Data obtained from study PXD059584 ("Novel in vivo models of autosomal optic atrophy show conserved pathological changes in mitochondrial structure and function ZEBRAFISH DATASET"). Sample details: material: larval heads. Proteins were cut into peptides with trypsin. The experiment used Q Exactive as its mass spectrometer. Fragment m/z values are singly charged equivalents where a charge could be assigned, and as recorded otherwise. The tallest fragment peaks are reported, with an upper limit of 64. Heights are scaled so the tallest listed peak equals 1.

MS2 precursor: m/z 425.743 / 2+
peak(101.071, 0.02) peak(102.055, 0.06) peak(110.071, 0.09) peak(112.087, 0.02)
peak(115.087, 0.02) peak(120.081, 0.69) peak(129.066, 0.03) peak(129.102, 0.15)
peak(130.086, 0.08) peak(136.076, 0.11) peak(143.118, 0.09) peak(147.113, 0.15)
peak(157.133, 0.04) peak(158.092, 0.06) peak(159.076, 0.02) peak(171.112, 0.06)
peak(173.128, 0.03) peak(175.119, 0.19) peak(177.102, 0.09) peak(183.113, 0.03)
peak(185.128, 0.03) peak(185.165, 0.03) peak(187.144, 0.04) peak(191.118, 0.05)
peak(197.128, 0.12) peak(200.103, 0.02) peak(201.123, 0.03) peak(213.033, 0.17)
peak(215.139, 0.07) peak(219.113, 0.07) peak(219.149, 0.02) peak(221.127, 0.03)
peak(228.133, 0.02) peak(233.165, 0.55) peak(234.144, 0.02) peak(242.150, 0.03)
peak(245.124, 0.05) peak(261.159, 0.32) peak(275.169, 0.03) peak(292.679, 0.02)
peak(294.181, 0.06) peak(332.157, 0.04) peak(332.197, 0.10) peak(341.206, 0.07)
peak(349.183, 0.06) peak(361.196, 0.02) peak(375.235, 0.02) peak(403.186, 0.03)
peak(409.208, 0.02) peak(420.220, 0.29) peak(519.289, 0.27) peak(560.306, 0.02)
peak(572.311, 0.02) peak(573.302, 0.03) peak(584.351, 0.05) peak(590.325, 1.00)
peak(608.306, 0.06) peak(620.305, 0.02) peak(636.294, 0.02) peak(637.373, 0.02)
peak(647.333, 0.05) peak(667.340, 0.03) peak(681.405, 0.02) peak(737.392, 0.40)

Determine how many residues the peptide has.
8 residues in total.

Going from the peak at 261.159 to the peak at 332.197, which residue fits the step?
Subtraction gives 71.038, which matches the residue mass of alanine (A) (71.037).

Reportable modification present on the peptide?
No, none to report.

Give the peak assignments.
y6 590.325
imm F 120.081
a2 233.165
y7 737.392
b2 261.159
y4 420.220
y5 519.289
y1 175.119
b3 332.197
internal-AV-CO 143.118
internal-FA 219.113
internal-AV 171.112
y3 349.183
y1-NH3 158.092
internal-FA-CO 191.118
y2-NH3 245.124
y3-NH3 332.157
y6-NH3 573.302
internal-AVA 242.150
imm R-NH3 112.087
y6-H2O 572.311
internal-AS 159.076

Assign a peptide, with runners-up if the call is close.
IFAVASSR
Assignment confidence: 99%

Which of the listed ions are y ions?
y1, y3, y4, y5, y6 and y7.

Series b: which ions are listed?
b2 and b3.

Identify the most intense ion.
Peak m/z 590.325 -> y6: the last 6 residues (AVASSR), charge 1+.